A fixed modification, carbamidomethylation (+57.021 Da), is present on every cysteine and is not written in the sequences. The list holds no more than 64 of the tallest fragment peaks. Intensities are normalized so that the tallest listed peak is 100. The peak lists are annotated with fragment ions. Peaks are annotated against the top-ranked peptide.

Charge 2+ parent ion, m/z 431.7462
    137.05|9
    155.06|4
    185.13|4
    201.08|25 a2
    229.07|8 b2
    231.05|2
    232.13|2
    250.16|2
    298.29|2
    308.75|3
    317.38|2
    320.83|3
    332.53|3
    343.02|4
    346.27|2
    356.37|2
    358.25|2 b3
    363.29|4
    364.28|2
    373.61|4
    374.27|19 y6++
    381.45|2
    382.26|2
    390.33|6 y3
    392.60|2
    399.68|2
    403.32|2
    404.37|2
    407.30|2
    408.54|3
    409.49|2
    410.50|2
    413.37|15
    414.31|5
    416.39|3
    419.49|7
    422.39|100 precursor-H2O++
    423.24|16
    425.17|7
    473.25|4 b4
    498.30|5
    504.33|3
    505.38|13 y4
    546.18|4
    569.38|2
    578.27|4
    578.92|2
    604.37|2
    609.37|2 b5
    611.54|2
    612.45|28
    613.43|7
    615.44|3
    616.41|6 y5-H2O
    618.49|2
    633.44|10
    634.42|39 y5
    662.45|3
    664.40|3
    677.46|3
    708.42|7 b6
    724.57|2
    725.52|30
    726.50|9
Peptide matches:
- DLEDK(+8.01)VK(+8.01) 99%
Modified residues: a heavy SILAC label on K5 and a heavy SILAC label on K7; Formula: C24[13C]12H63N5[15N]4O14; Protein: 65 kDa membrane protein (NWMN_1872, A6QIG2); Protein positions: 191-197; Protein's organism: Staphylococcus aureus

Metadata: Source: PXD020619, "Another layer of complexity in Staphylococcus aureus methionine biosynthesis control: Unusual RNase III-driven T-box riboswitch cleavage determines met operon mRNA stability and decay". The material is from Staphylococcus aureus subsp. aureus str. Newman. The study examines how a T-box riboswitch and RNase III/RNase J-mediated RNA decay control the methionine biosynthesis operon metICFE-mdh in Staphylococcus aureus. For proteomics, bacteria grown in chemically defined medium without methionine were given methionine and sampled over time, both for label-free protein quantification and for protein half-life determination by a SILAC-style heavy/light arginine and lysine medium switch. Digested with trypsin. Fragmentation was carried out by CID. Low-resolution MS/MS; allow 0.5 m/z on fragment masses.